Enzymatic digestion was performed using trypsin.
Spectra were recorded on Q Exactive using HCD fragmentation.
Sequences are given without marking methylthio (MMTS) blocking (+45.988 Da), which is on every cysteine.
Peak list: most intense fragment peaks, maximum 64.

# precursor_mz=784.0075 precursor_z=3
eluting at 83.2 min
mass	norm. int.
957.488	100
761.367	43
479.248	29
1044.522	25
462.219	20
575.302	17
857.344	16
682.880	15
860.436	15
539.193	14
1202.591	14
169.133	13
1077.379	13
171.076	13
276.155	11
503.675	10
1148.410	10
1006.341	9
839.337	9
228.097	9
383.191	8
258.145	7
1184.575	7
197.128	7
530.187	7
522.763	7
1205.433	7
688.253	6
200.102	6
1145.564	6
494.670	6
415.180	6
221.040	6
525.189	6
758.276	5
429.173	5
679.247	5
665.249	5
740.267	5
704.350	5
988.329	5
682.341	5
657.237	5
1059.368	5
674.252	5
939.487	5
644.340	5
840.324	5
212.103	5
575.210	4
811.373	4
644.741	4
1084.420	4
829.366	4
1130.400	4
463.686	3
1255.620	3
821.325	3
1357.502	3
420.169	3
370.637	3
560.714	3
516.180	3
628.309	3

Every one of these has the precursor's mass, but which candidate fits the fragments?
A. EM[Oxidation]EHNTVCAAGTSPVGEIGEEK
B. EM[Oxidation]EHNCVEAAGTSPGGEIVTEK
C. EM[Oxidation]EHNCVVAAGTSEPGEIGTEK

A, EM[Oxidation]EHNTVCAAGTSPVGEIGEEK. For the b and y ions, the match counts are 21 for A, 2 for B and 2 for C.

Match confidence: 99%
Peak assignments: 169.13: internal PV-CO, 197.13: internal PV, 200.10: internal AAG, 221.04: internal CA, 258.15: y2-H2O, 276.16: y2, 370.64: b6-H2O++, 383.19: internal PVGE, 420.17: b7-H2O++, 429.17: b7++, 462.22: y4, 479.25: y9++, 494.67: b8-H2O++, 503.68: b8++, 522.76: y10++, 530.19: b9-H2O++, 539.19: b9++, 575.30: y5, 628.31: y13-H2O++, 644.74: b12-H2O++, 688.25: b13-H2O++, 704.35: y6, 740.27: b6-H2O, 758.28: b6, 761.37: y7, 839.34: b7-H2O, 840.32: b7-NH3, 857.34: b7, 860.44: y8, 957.49: y9, 988.33: b8-H2O, 1006.34: b8, 1044.52: y10, 1059.37: b9-H2O, 1077.38: b9, 1084.42: b10-CH4SO, 1130.40: b10-H2O, 1145.56: y11, 1148.41: b10, 1184.58: y12-H2O, 1202.59: y12, 1205.43: b11, 1255.62: y13-H2O